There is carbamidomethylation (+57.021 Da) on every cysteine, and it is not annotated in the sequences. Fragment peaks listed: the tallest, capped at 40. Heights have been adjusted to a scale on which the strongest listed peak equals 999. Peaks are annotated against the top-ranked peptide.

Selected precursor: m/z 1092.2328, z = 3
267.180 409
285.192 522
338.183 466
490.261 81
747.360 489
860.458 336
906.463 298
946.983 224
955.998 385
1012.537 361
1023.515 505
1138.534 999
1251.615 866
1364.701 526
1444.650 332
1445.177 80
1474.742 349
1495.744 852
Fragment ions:
b3-H2O	267.180
b3	285.192
y5	490.261
y7	747.360
y8	860.458
b17^2+	906.463
b18-H2O^2+	946.983
b18^2+	955.998
b19^2+	1012.537
y9	1023.515
y10	1138.534
y11	1251.615
y12	1364.701
y27^2+	1495.744
First choice: GKVPVLETEHGFLSETSVILDYIEQTQGGK [90%]
PTMs: none | Chemical formula: C146H232N36O49 | Error: -0.1 ppm | Matched intensity: 85% | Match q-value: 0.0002 | Taxon: Pseudomonas putida | Measured neutral mass: 3273.677 Da

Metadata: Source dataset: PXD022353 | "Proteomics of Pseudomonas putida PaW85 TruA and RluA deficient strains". Sample source (organism): Pseudomonas putida KT2440. Experimental condition: strain: PaW85 (KT2440 isogenic); material: whole cells; genotype: rluA deletion; medium: M9 glucose + casamino acids; time: mid-log phase. The enzyme used for digestion was trypsin. What were the spectra measured on? LTQ Orbitrap XL.